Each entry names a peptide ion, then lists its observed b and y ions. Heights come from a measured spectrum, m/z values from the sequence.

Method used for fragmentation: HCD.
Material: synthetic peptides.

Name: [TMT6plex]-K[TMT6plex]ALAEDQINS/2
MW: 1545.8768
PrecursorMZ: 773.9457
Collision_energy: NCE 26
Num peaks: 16
220.09 70 y2
333.18 30 y3
461.24 20 y4
486.32 90 b5++
543.83 699 b6++
587.43 40 b1
607.86 999 b7++
658.47 20 b2
664.40 849 b8++
721.42 579 b9++
771.55 40 b3
842.59 40 b4
971.63 30 b5
1086.66 60 b6
1214.71 70 b7
1327.80 30 b8

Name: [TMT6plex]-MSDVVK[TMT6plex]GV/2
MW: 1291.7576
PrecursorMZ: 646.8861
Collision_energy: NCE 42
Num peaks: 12
361.21 260 b1
448.24 110 b2
532.37 390 y3
559.84 90 b6++
563.27 999 b3
588.35 40 b7++
631.43 210 y4
662.34 430 b4
730.50 180 y5
761.41 270 b5
845.53 50 y6
932.56 110 y7

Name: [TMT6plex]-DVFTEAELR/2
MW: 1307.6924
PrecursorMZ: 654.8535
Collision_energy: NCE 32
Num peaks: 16
175.12 440 y1
288.20 999 y2
345.20 360 b1
417.25 10 y3
444.27 200 b2
488.28 280 y4
591.33 160 b3
617.33 40 y5
692.38 120 b4
718.37 70 y6
821.42 300 b5
865.44 120 y7
892.46 210 b6
964.51 180 y8
1021.50 480 b7
1134.59 90 b8

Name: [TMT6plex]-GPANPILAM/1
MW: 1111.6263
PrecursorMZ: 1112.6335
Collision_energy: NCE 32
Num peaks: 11
287.19 110 b1
334.18 10 y3
384.24 20 b2
455.28 160 b3
544.32 40 y5
569.32 999 b4
666.38 220 b5
779.46 639 b6
826.45 10 y8
892.55 549 b7
963.58 330 b8

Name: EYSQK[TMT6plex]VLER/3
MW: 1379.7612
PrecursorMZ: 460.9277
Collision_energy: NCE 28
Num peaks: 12
175.12 110 y1
209.13 20 y3++
258.66 30 y4++
293.11 40 b2
304.16 210 y2
417.25 609 y3
433.23 20 b5++
437.29 549 y5++
501.32 250 y6++
516.31 410 y4
544.83 999 y7++
626.37 70 y8++

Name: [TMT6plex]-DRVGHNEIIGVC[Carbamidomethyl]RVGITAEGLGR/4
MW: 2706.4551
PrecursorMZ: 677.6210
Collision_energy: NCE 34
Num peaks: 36
175.12 571 y1
251.15 143 b2++
329.20 143 b4++
345.20 143 b1
397.73 214 b5++
402.25 642 y4
454.75 214 b6++
519.27 999 b7++
531.29 143 y5
564.83 71 y11++
575.81 642 b8++
579.31 428 b13+++
602.33 285 y6
631.34 143 b15+++
632.35 428 b9++
644.84 71 y12++
660.86 642 b10++
694.38 71 y13++
702.72 143 b17+++
703.37 500 y7
710.40 357 b11++
722.89 785 y14++
726.40 214 b18+++
769.41 428 b19+++
779.43 999 y15++
788.42 785 b20+++
790.41 71 b12++
816.46 71 y8
826.11 214 b21+++
835.97 500 y16++
845.12 214 b22+++
873.48 357 y9
900.49 214 y17++
957.51 214 y18++
972.55 285 y10
1182.14 71 y22++

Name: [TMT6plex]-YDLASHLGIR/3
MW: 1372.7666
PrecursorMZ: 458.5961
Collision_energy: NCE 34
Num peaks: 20
175.12 200 y1
288.20 30 y2
298.19 390 y5++
341.70 160 y6++
345.22 709 y3
377.22 60 y7++
393.23 60 b1
433.76 100 y8++
458.31 999 y4
458.74 170 b6++
491.28 30 y9++
508.26 819 b2
543.79 40 b8++
595.37 280 y5
621.34 609 b3
682.40 280 y6
692.38 440 b4
753.44 100 y7
779.41 539 b5
916.47 30 b6